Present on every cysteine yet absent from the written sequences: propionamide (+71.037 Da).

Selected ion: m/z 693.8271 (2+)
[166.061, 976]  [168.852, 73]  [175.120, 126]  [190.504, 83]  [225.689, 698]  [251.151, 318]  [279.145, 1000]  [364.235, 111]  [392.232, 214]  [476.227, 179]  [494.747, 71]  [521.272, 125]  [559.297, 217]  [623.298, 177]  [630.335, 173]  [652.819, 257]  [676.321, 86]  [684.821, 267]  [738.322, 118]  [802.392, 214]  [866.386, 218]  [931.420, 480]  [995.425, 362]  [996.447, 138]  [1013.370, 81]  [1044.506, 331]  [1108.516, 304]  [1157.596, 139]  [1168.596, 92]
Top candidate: (fo)-HLIEQDFP(ox)GMR
Conf.: 60%
Close rivals: (fo)-HLIEQDFPGM(ox)R (confidence 30%)
The peaks do not settle the modification site.
Protein match: EH domain-containing protein 1 (Ehd1, Q9WVK4)
Location: 77-87
Organism: Mus musculus
Fragment annotation (top candidate): {"b1": 166.061, "y1": 175.120, "a2": 251.151, "b2": 279.145, "a3": 364.235, "b3": 392.232, "y4": 476.227, "b4": 521.272, "y5": 623.298, "prec-H2O 2+": 684.821, "y6": 738.322, "y7": 866.386, "y8": 995.425, "y9": 1108.516}

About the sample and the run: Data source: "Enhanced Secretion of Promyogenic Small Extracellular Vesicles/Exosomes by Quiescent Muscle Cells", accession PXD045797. The sample was obtained from Mus musculus. Experimental condition: strain: C2C12A2 myoblast subclone; material: small extracellular vesicles (exosomes) from culture supernatant; extract: ultracentrifugation exosome pellet, SDS-PAGE in-gel trypsin digest. The proteins had been digested by trypsin. For these measurements the instrument was Orbitrap Exploris 240 and fragmentation was done by HCD.